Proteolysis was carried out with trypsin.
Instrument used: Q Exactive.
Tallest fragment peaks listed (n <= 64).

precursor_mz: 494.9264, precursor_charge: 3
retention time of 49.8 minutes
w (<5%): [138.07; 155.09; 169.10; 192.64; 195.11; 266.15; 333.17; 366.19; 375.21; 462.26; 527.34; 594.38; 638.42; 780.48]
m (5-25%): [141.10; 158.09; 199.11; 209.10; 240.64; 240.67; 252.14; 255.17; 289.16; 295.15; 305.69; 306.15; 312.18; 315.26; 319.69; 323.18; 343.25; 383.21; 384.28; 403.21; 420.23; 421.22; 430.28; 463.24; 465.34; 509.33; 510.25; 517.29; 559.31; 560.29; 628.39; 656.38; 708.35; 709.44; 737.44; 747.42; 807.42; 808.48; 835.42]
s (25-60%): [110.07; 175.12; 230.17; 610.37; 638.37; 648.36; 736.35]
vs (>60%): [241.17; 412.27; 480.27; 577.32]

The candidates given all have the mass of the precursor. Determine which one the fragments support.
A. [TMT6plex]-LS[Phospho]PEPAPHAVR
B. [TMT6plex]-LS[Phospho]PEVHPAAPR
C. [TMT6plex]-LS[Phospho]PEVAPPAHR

C, peptide [TMT6plex]-LS[Phospho]PEVAPPAHR. Compare the matched b and y ions: 5 for A, 7 for B and 13 for C.

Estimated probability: 99%
Interpreted peaks: y1 = 175.12; y2 = 312.18; y3 = 383.21; y4 = 480.27; y4++ = 240.64; y5 = 577.32; y5++ = 289.16; y6 = 648.36; y7 = 747.42; b1 = 343.25; b2 = 510.25; b4 = 736.35; b5 = 835.42; y1-NH3 = 158.09; y2-NH3 = 295.15; y3-NH3 = 366.19; y4-H2O = 462.26; y4-NH3 = 463.24; y5-NH3 = 560.29; b2-H3PO4 = 412.27; b3-H3PO4 = 509.33; b4-H3PO4 = 638.37; b5-H3PO4 = 737.44; b6-H3PO4 = 808.48; a1 = 315.26; a4 = 708.35; a5 = 807.42; int(AP-CO) = 141.10; int(AP) = 169.10; int(PP) = 195.11; int(AH) = 209.10; int(APP) = 266.15; int(PAH) = 306.15; int(PPAH) = 403.21; H immonium = 110.07; cleaved tag = 230.17